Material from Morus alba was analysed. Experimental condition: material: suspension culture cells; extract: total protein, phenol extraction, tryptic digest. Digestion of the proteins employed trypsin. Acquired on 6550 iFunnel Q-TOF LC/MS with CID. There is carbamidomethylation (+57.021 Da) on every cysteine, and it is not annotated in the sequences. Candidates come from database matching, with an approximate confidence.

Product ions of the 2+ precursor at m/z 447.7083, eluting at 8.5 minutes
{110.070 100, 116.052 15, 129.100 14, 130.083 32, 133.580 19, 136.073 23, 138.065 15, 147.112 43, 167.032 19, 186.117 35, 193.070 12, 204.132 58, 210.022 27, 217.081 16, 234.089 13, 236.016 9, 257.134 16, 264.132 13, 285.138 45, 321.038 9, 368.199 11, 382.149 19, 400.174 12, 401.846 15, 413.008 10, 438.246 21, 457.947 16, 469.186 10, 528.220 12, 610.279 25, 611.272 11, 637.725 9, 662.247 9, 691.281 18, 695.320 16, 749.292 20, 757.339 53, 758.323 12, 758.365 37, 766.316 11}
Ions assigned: 147.112 y1 +K, 204.132 y2 +G, 610.279 y5 +DQY, 757.339 y6 +F, 285.138 b2 +HF, 528.220 b4 +DQ, 691.281 b5 +Y, 129.100 y1-H2O, 130.083 y1-NH3, 382.149 b3-H2O, 257.134 a2, 110.070 imm. H, 136.073 imm. Y
Sequence: HFDQYGK (99%)
PTMs: none | Mass error: -1.2 ppm | Intensity explained: 52% | Backbone bonds with an ion: 5 of 6 | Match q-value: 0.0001 | Precursor neutral mass: 893.402 Da | Order not fixed by the main ion series: D3-Q4